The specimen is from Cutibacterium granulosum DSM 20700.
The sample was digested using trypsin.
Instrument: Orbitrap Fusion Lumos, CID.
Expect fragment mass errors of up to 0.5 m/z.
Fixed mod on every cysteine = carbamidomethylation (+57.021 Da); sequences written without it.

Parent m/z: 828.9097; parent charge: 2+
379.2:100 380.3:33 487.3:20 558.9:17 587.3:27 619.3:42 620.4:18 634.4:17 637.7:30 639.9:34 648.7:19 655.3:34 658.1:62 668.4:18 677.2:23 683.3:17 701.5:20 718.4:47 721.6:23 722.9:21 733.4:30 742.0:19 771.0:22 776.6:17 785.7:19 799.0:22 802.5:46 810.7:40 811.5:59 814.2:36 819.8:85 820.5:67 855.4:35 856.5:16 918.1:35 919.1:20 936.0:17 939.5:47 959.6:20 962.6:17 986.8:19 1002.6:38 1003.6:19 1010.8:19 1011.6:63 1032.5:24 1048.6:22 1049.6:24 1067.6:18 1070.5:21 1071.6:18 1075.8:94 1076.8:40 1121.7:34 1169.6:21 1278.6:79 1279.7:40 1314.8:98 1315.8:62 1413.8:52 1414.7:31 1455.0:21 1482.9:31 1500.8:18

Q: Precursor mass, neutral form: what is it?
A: 1655.805 Da, the result of (m/z minus 1.00728) times 2.

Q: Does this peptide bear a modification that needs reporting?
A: No, none to report.

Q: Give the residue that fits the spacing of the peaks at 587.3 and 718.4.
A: The match is methionine (M): gap 131.1, residue mass 131.0.

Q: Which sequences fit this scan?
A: SRVPFMHFFEGFR
Confidence: 0.99

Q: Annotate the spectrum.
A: y(3) = 379.2; y(10) = 1314.8; prec-H2O^2 = 819.8; b(10) = 1278.6; y(10) isotope = 1315.8; y(10)^2 = 658.1; y(11) = 1413.8; y(7) = 939.5; b(6) = 718.4; y(6) = 802.5; b(10) isotope = 1279.7; b(8) = 1002.6; b(7) = 855.4; y(5) = 655.3; b(10)^2 = 639.9; y(3) isotope = 380.3; b(12) = 1482.9; y(11) isotope = 1414.7; b(5) = 587.3; y(8) = 1070.5; b(6)-NH3 = 701.5; b(8) isotope = 1003.6; y(12)^2 = 785.7; b(12)^2 = 742.0; b(11)^2 = 668.4; y(8) isotope = 1071.6; y(12)-H2O^2 = 776.6; b(7) isotope = 856.5

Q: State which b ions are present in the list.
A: b5, b6, b7, b8, b10, b11 and b12.

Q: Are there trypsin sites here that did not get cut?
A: 1 found, after R2.

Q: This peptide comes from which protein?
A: Pyruvate-flavodoxin oxidoreductase (L860_08700, A0A9X5R0A4), residues 163 to 175.

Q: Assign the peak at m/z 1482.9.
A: The signal at m/z 1482.9 is annotated b(12): the first 12 residues (SRVPFMHFFEGF), charge 1+.